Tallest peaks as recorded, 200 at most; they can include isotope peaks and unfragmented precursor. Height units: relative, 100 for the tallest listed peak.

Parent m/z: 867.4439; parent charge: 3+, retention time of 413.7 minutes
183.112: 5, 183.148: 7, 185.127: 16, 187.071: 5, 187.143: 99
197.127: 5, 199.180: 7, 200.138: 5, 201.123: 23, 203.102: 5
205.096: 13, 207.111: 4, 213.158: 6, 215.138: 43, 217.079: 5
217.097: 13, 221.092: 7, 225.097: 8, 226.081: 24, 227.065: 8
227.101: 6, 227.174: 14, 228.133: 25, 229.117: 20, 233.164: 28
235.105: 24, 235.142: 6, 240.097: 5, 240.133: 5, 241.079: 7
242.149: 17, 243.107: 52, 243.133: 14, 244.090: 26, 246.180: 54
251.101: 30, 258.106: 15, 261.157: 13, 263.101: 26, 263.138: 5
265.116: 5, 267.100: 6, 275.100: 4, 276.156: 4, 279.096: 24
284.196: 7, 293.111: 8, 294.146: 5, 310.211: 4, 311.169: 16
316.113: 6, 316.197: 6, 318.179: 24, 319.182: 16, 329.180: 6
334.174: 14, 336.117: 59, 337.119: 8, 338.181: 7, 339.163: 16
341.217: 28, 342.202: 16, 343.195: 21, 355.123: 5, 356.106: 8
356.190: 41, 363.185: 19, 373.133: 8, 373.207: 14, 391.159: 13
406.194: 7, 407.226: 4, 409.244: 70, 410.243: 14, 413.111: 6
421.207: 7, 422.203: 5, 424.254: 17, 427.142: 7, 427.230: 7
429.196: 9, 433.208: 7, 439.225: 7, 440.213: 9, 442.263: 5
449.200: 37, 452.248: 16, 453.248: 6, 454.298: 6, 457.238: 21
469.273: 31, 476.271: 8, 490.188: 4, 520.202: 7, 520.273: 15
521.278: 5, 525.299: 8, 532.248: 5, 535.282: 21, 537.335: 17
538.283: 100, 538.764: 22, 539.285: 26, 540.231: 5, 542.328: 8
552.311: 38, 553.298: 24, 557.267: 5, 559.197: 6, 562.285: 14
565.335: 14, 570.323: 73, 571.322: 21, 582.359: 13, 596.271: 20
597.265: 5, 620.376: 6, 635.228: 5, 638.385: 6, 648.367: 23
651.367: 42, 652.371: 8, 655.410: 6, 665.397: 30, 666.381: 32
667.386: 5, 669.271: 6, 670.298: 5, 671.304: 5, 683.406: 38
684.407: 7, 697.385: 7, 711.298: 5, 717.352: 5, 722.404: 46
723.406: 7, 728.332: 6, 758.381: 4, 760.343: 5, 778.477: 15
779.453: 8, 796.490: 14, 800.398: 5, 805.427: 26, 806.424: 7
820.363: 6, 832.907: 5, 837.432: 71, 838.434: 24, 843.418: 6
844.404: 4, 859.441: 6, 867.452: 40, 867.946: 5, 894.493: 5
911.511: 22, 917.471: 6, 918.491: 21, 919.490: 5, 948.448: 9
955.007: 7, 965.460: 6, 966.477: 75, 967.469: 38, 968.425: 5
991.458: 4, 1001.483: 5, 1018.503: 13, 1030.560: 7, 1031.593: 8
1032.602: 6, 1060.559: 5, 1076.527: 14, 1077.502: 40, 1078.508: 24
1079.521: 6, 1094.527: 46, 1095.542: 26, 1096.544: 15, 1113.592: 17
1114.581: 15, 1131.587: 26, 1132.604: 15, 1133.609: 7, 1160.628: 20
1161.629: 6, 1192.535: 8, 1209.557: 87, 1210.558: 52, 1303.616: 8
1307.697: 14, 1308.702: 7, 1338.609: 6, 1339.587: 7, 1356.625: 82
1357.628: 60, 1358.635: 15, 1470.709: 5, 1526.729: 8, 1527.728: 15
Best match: TIQNLLIDYGLFDQEDAIEYVK - very high
Chemical formula: C119H182N26O39
Precursor mass error: +1.6 ppm
Cleavages seen: 18 of 21
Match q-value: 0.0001
From protein: Nitric oxide synthase (TRIADDRAFT_19964, B3RI11)
Location: 1071-1092
Measured neutral mass: 2599.310 Da
Residues whose order the peaks leave open: T1-I2, G10-L11, V21-K22
Ion assignments: 185.13: int AI, 187.07: int DA, 187.14: a(2), 197.13: b(2)-H2O, 199.18: int LL-CO, 200.14: int NL-CO, 201.12: int ID-CO, 215.14: b(2), 221.09: int YG, 227.17: int LL, 228.13: int NL, 229.12: int ID, 233.16: int LF-CO, 235.11: int FD-CO, 235.14: int YV-CO, 240.10: int QE-H2O, 242.15: int IQ, 243.11: int QN, 243.13: int IE, 244.09: int DQ, 246.18: y(2), 251.10: int DY-CO, 258.11: int QE, 261.16: int LF, 263.10: int FD, 263.14: int YV, 265.12: int EY-CO, 275.10: int EY-H2O, 279.10: int DY, 293.11: int EY, 316.11: int EDA, 318.18: int GLF, 334.17: int YGL, 336.12: int DYG, 337.12: int DYG iso1, 341.22: int NLL, 342.20: int LID, 343.20: b(3), 355.12: int DQE-H2O, 356.19: int IQN, 373.13: int DQE, 391.16: int FDQ, 406.19: int IEY, 409.24: y(3), 429.20: int EDAI, 433.21: int GLFD, 439.23: b(4)-H2O, 440.21: b(4)-NH3, 449.20: int IDYG, 454.30: int NLLI, 457.24: b(4), 469.27: int IQNL, 520.20: int FDQE, 520.27: y(4)-H2O, 521.28: y(4)-H2O iso1, 538.28: y(4), 538.76: y(9)-H2O++, 539.29: y(4) iso1, 542.33: a(5), 552.31: b(5)-H2O, 553.30: b(5)-NH3, 570.32: b(5), 571.32: b(5) iso1, 596.27: y(10)-H2O++, 651.37: y(5), 652.37: y(5) iso1, 655.41: a(6), 665.40: b(6)-H2O, 666.38: b(6)-NH3, 667.39: b(6)-NH3 iso1, 670.30: y(11)-NH3++, 683.41: b(6), 684.41: b(6) iso1, 722.40: y(6), 723.41: y(6) iso1, 778.48: b(7)-H2O, 796.49: b(7), 837.43: y(7), 838.43: y(7) iso1, 894.49: b(8)-NH3, 911.51: b(8), 966.48: y(8), 1076.53: y(9)-H2O, 1077.50: y(9)-NH3, 1078.51: y(9)-NH3 iso1, 1079.52: y(9)-NH3 iso2, 1094.53: y(9), 1113.59: b(10)-H2O, 1114.58: b(10)-NH3, 1192.54: y(10)-NH3, 1209.56: y(10), 1210.56: y(10) iso1, 1338.61: y(11)-H2O, 1339.59: y(11)-NH3, 1356.63: y(11), 1357.63: y(11) iso1, 1358.64: y(11) iso2, 1526.73: y(13), 1527.73: y(13) iso1

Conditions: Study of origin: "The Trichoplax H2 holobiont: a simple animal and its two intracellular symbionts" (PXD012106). Species: Trichoplax sp. H2. Sample details: material: whole animals. Peptides were produced with trypsin as the protease. Instrument: Q Exactive (fragmentation by HCD).